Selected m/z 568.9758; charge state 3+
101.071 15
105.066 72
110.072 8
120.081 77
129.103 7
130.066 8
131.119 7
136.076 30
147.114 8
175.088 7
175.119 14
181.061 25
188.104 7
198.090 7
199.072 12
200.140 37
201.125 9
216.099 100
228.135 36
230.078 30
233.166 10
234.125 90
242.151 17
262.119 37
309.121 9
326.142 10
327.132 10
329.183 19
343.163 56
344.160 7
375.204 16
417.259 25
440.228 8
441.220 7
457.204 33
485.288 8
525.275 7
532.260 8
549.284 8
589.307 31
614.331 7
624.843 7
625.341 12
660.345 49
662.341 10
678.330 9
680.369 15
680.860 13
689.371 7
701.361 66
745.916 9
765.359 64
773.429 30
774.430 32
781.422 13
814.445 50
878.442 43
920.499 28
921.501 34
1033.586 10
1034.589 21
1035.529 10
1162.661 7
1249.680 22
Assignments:
147.114: y1 +K
417.259: y3 +NR
589.307: y5 +GD
660.345: y6 +A
773.429: y7 +L
920.499: y8 +F
1033.586: y9 +L
624.843: y11^2+ +SQ
216.099: b2 +SQ
329.183: b3 +I
129.103: y1-H2O
198.090: b2-H2O
199.072: b2-NH3
188.104: a2
242.151: internal LAG
344.160: internal QSQ
101.071: Imm-Q
120.081: Imm-F
Match: SQIQSQLFLAGDNRK (prob. 99%)
Chemical formula: C73H121N23O24; Calculated monoisotopic mass: 1703.8955 Da; Precursor mass error: +5.9 ppm; Share of listed intensity explained: 30%; Source protein: Large ribosomal subunit protein bL17m (MRPL8, P22353); Residues whose order the peaks leave open: S1-Q2, S5-Q6, G11-D12, N13-R14

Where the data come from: Source organism: Saccharomyces cerevisiae. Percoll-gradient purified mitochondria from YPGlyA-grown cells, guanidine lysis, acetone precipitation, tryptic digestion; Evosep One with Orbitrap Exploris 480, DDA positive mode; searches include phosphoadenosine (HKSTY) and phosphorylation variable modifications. The sample: material: mitochondria; genotype: fmp40 deletion; method: Orbitrap Exploris 480, DDA positive mode. The digest was prepared with trypsin. For these spectra the fragmentation method was HCD.